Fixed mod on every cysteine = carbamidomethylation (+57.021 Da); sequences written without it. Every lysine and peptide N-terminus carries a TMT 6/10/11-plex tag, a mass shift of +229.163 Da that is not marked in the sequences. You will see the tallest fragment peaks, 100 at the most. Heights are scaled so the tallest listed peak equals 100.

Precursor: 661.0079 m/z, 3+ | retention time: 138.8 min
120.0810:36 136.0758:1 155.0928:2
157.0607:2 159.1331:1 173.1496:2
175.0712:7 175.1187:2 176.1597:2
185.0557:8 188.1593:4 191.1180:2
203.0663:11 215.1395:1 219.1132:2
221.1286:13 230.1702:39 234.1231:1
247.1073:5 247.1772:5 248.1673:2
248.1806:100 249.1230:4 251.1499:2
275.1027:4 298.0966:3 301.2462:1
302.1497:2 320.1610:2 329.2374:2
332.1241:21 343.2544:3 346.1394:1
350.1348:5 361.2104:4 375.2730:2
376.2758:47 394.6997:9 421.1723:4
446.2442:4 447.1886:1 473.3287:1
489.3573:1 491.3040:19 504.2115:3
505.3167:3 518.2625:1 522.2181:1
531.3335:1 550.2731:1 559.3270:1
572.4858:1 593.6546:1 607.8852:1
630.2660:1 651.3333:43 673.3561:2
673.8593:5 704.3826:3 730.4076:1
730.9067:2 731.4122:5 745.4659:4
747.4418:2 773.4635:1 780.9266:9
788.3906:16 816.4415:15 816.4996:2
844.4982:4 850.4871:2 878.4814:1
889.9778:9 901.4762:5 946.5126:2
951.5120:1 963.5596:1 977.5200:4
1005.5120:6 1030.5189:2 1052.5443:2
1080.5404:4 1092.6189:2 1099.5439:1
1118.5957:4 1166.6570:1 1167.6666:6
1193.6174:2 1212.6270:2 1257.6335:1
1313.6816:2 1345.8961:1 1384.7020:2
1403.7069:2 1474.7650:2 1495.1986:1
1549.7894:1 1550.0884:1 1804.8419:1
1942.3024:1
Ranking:
#1 GTFSQ(deam)LSELHCDK	fairly high, 90%
Modifications: deamidation on Q5; Elemental formula: C80[13C]8H139N19[15N]2O28S; Share of listed intensity explained: 38%; Backbone bonds with an ion: 6 of 12; Protein: Hemoglobin subunit delta (HBD, P02042); Protein positions: 84-96; Organism: Homo sapiens; Measured neutral mass: 1980.002 Da
Labelled peaks: imm F (120.08), whole tag (230.17), y1 (376.28), y4²⁺ (394.70), y2 (491.30), y7-H2O²⁺ (550.27), y3 (651.33), y4 (788.39), y5 (901.48), y6 (1030.52), a8 (1052.54), b8 (1080.54), y7-H2O (1099.54), b9 (1193.62), y8-H2O (1212.63)

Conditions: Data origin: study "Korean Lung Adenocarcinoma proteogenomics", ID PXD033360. The sample was sourced from Homo sapiens. Conditions of this sample: material: lung tissue; clinical group: never-smoker lung adenocarcinoma without EGFR or ALK alteration; extract: tryptic peptides, high-pH reversed-phase fraction, global proteome; fraction: 6. Protease used: trypsin. Acquired on Q Exactive with HCD.